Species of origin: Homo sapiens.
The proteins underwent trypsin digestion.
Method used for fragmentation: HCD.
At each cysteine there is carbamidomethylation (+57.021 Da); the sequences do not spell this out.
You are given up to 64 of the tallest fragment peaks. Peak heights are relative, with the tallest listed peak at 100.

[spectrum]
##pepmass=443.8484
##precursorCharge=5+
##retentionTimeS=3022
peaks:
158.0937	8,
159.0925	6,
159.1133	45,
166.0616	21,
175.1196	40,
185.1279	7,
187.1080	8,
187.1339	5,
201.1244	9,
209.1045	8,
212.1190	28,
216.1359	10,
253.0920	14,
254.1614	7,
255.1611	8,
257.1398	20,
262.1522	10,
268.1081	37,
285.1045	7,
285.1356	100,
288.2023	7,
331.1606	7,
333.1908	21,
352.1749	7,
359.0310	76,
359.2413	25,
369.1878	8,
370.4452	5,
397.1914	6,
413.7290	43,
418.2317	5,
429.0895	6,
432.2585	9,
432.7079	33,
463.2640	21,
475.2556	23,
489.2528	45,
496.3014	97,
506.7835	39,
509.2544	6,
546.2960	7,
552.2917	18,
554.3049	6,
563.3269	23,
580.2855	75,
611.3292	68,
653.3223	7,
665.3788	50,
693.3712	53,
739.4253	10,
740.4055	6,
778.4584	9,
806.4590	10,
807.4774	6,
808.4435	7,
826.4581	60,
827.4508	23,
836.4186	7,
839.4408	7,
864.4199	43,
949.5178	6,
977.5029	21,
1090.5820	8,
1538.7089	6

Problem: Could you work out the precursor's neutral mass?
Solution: 2214.206 Da; that is (m/z − 1.00728) times 5.

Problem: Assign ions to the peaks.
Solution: 175.12 = y(1) +R, 288.20 = y(2) +L, 359.24 = y(3) +A, 496.30 = y(4) +H, 611.33 = y(5) +D, 739.43 = y(6) +K, 826.46 = y(7) +S, 413.73 = y(7)++, 463.26 = y(8)++ +V, 506.78 = y(9)++ +S, 563.33 = y(10)++ +L, 285.14 = b(2) +FH, 653.32 = b(5) +PRD, 864.42 = b(7) +PN, 432.71 = b(7)++, 977.50 = b(8) +L, 489.25 = b(8)++, 1090.58 = b(9) +L, 158.09 = y(1)-NH3, 808.44 = y(7)-H2O, 257.14 = a(2), 836.42 = a(7), 159.11 = int. SV-CO, 185.13 = int. AL, 187.11 = int. SV, 201.12 = int. LS, 209.10 = int. HA, 216.14 = int. SK, 253.09 = int. DH, 254.16 = int. PR, 331.16 = int. SKD, 369.19 = int. PRD, 580.29 = int. PRDPN, 693.37 = int. PRDPNL

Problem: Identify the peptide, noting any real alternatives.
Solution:
* FHPRDPNLLLSVSKDHALR: confident

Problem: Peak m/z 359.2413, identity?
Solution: m/z 359.2413 corresponds to y(3), i.e. the last 3 residues (ALR), charge 1+.